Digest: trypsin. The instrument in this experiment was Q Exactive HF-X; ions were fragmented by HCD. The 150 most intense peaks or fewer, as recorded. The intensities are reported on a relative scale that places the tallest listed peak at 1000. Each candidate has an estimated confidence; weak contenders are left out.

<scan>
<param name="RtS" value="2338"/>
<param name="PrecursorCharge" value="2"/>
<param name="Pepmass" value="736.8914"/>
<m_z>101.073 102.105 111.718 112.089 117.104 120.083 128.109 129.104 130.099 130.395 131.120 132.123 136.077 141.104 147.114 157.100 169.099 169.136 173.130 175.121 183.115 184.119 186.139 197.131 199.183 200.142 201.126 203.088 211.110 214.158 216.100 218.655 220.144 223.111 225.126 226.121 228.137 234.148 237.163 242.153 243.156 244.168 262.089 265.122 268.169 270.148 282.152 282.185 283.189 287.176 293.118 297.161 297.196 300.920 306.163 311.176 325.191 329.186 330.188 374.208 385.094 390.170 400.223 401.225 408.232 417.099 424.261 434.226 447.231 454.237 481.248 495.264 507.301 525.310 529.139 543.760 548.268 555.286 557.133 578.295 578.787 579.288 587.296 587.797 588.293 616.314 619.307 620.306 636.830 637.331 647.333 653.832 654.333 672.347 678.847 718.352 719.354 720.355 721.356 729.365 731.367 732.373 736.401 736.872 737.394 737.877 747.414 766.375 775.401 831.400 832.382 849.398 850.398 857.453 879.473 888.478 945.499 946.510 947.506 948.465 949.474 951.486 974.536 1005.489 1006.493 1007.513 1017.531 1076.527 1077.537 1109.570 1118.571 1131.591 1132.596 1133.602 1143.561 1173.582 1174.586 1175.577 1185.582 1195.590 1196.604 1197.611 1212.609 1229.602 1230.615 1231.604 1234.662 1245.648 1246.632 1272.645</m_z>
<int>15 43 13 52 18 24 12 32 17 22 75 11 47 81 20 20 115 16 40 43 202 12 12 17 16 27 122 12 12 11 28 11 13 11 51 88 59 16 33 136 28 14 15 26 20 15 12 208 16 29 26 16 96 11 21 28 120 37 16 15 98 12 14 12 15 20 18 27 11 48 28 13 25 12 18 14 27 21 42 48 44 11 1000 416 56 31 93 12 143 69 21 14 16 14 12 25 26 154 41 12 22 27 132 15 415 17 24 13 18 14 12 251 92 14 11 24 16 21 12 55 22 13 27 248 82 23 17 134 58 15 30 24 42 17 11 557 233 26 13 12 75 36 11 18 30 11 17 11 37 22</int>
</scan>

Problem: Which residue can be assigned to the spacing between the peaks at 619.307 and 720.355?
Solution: Difference 101.048, in line with threonine (T) (residue mass 101.048).

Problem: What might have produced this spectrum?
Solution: VTVPAGVETGQQMR
Conf.: 99%
Competing matches: none

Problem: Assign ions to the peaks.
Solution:
- y1, 175.121
- y2, 306.163
- y3, 434.226
- y5, 619.307
- y6, 720.355
- y7, 849.398
- y8, 948.465
- y9, 1005.489
- y10, 1076.527
- y11, 1173.582
- y11++, 587.296
- y12, 1272.645
- y12++, 636.830
- b2, 201.126
- b6, 525.310
- y11-H2O++, 578.295
- y11-NH3++, 578.787
- y13-NH3++, 678.847
- b2-H2O, 183.115
- b3-H2O, 282.185
- b6-H2O, 507.301
- a2, 173.130
- internal GV-CO, 129.104
- internal PA-CO, 141.104
- internal GV, 157.100
- internal PA, 169.099
- internal VP-CO, 169.136
- internal VP, 197.131
- internal PAG, 226.121
- internal AGV, 228.137
- internal VPA, 268.169
- internal VPAG, 325.191
- internal PAGVE, 454.237
- internal PAGVET, 555.286
- imm(Q), 101.073
- imm(R-NH3), 112.089
- b2-H2O iso1, 184.119
- b3-H2O iso1, 283.189
- y11-NH3++ iso1, 579.288
- y11++ iso1, 587.797
- y11++ iso2, 588.293
- y5 iso1, 620.306
- y12++ iso1, 637.331
- y6 iso1, 721.356
- y7 iso1, 850.398
- y8 iso1, 949.474
- y9 iso1, 1006.493
- y10 iso1, 1077.537
- y11 iso1, 1174.586